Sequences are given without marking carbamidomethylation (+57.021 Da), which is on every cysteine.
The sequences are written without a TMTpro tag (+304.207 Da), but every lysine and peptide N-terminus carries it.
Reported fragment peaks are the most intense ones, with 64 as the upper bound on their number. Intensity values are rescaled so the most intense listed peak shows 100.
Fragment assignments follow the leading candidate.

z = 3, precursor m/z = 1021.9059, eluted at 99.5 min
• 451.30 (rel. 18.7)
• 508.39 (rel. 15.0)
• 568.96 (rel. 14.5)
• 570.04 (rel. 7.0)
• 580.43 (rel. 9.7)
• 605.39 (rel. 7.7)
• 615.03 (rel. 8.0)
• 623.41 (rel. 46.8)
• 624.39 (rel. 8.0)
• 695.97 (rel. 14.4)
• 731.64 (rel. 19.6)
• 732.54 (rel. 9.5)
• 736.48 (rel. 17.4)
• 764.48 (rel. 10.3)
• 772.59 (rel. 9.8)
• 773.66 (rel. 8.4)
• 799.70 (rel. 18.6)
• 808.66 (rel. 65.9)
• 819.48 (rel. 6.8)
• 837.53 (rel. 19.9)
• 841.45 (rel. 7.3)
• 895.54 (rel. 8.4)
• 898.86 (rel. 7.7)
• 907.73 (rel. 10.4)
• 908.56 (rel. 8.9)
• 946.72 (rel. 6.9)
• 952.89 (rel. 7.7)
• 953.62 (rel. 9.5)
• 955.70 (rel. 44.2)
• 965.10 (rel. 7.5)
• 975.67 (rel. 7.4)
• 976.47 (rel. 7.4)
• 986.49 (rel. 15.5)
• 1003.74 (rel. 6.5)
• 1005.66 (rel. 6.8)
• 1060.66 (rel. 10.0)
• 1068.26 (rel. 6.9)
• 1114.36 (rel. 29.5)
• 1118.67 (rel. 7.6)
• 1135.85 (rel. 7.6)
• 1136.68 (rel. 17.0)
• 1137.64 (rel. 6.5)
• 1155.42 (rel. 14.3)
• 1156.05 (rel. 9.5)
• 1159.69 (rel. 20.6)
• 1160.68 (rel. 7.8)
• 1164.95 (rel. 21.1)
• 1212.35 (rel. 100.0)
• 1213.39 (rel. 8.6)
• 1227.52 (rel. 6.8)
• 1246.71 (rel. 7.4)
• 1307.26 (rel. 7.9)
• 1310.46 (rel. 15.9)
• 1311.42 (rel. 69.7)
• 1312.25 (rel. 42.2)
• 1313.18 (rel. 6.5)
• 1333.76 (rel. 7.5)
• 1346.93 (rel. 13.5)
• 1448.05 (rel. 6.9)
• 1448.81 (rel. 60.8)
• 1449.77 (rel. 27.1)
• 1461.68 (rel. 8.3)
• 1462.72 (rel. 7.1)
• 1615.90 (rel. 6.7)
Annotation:
1212.35  b19-H2O(2+)
808.66  y12(2+)
1448.81  b10
623.41  y3
955.70  b15-H2O(2+)
1114.36  b17(2+)
1449.77  b10 isotope
1164.95  b18(2+)
1159.69  b7
837.53  y5
451.30  y1
799.70  y12-H2O(2+)
736.48  y4
1136.68  y7
508.39  y2
568.96  y7(2+)
764.48  b11-H2O(2+)
1060.66  b6
772.59  b4
580.43  b7(2+)
624.39  y3 isotope
1307.26  b21(2+)
1160.68  b7 isotope
605.39  y3-H2O
952.89  y15(2+)
1118.67  y7-H2O
1246.71  b8
1005.66  y6-H2O
819.48  y5-H2O
1615.90  y12
Plausible peptides:
* LLLQCQVSSDPPATIIWTLN[Deamidated]GK (0.98)
Modifications: deamidation on N20
Monoisotopic mass: 3062.6971 Da
Explained intensity: 61%
Backbone bonds with an ion: 11 of 21
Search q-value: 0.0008
Taxon: Homo sapiens

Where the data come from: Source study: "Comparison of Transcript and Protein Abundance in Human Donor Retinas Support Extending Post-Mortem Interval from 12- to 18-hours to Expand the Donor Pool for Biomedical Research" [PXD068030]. Species: Homo sapiens. Digestion enzyme: trypsin. Note that the data were acquired on Orbitrap Eclipse with CID fragmentation. Fragment masses are of low resolution, good to about 0.5 m/z.